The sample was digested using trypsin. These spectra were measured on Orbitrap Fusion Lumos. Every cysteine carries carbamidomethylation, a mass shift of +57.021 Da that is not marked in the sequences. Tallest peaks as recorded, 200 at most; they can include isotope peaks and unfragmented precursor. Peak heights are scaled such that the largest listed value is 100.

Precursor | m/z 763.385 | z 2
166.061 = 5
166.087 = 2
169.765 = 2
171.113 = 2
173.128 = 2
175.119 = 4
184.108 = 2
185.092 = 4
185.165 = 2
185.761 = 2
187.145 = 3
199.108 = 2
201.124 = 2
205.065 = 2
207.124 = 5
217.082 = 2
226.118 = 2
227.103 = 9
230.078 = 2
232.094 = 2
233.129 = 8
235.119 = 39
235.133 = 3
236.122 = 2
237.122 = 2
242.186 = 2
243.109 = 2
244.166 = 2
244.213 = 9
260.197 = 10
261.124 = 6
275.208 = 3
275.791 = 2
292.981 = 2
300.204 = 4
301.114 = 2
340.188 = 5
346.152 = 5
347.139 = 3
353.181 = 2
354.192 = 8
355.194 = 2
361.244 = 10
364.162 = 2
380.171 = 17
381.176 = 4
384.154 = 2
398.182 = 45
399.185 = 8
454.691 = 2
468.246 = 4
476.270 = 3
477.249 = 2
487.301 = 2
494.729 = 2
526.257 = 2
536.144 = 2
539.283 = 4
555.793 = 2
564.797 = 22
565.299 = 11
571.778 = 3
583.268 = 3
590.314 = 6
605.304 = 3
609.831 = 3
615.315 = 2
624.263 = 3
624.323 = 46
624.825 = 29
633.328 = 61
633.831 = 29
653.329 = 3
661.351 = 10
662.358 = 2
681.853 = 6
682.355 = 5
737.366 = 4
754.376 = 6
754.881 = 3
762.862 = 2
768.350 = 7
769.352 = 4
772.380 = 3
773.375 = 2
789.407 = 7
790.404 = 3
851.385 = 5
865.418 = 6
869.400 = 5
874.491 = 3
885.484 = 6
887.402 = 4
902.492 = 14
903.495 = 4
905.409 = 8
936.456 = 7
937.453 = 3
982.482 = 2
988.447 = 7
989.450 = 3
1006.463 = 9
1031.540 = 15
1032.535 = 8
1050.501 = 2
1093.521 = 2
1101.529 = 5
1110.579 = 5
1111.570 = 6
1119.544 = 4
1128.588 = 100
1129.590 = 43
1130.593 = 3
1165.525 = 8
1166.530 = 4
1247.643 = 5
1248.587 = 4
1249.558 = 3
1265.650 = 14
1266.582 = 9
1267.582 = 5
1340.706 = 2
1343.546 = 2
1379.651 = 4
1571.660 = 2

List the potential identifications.
YPHPELQANDTIK
Probability correct: 99%
Other candidates: none found

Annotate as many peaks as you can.
260.197 -> y2; 361.244 -> y3; 476.270 -> y4; 590.314 -> y5; 661.351 -> y6; 789.407 -> y7; 902.492 -> y8; 1031.540 -> y9; 1128.588 -> y10; 564.797 -> y10 2+; 1265.650 -> y11; 633.328 -> y11 2+; 681.853 -> y12 2+; 261.124 -> b2; 398.182 -> b3; 737.366 -> b6; 865.418 -> b7; 936.456 -> b8; 1050.501 -> b9; 1165.525 -> b10; 583.268 -> b10 2+; 1266.582 -> b11; 1379.651 -> b12; 242.186 -> y2-H2O; 772.380 -> y7-NH3; 1110.579 -> y10-H2O; 1111.570 -> y10-NH3; 555.793 -> y10-H2O 2+; 1247.643 -> y11-H2O; 624.323 -> y11-H2O 2+; 243.109 -> b2-H2O; 380.171 -> b3-H2O; 1249.558 -> b11-NH3; 233.129 -> a2; 754.376 -> precursor-H2O 2+; 199.108 -> int. PE-CO; 207.124 -> int. PH-CO; 217.082 -> int. DT; 227.103 -> int. PE; 230.078 -> int. ND; 235.119 -> int. PH; 301.114 -> int. AND; 340.188 -> int. PEL; 346.152 -> int. HPE-H2O; 364.162 -> int. HPE; 468.246 -> int. PELQ; 539.283 -> int. PELQA; 653.329 -> int. PELQAN; 236.122 -> int. PH isotope; 381.176 -> b3-H2O isotope; 399.185 -> b3 isotope; 565.299 -> y10 2+ isotope; 624.825 -> y11-H2O 2+ isotope; 633.831 -> y11 2+ isotope; 662.358 -> y6 isotope; 682.355 -> y12 2+ isotope; 754.881 -> precursor-H2O 2+ isotope; 790.404 -> y7 isotope; 903.495 -> y8 isotope; 937.453 -> b8 isotope; 1032.535 -> y9 isotope; 1129.590 -> y10 isotope; 1130.593 -> y10 2nd isotope; 1166.530 -> b10 isotope; 1267.582 -> b11 isotope

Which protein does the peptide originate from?
40S ribosomal protein S4, putative (EHI_003940, C4LYF4), residues 149 to 161 (not unique: other genes encoding it, 2).

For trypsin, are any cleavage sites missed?
None.

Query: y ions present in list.
y2, y3, y4, y5, y6, y7, y8, y9, y10, y11 and y12.

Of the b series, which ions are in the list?
b2, b3, b6, b7, b8, b9, b10, b11 and b12.